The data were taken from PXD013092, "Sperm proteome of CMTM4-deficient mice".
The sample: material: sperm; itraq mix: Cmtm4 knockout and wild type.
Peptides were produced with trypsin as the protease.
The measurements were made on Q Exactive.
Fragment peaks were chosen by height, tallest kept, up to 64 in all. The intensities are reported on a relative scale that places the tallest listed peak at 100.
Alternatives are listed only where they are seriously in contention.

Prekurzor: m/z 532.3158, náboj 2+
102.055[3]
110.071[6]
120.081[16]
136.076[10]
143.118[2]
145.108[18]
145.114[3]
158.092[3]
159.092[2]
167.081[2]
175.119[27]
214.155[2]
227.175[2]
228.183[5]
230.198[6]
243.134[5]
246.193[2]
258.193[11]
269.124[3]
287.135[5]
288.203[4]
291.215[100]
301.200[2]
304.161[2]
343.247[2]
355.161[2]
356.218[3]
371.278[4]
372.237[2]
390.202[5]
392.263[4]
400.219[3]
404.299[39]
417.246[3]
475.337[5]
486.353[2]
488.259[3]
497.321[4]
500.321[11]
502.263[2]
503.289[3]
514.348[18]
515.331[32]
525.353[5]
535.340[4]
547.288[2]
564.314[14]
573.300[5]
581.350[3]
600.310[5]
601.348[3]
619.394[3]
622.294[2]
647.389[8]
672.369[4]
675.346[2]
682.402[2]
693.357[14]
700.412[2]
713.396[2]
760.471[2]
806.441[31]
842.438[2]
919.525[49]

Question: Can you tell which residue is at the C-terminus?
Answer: Arginine, i.e. R.

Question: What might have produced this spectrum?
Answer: [iTRAQ4plex]-LIEFLER [firm, 99%]

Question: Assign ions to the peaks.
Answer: 102.06 imm(E); 120.08 imm(F); 145.11 whole tag; 158.09 y1-NH3; 175.12 y1; 230.20 a1; 258.19 b1; 287.14 y2-NH3; 304.16 y2; 371.28 b2; 390.20 internal IEF; 400.22 y3-NH3; 417.25 y3; 500.32 b3; 503.29 internal IEFL; 547.29 y4-NH3; 564.31 y4; 619.39 a4; 647.39 b4; 675.35 y5-H2O; 693.36 y5; 760.47 b5; 806.44 y6

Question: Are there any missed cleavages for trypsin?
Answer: No missed sites.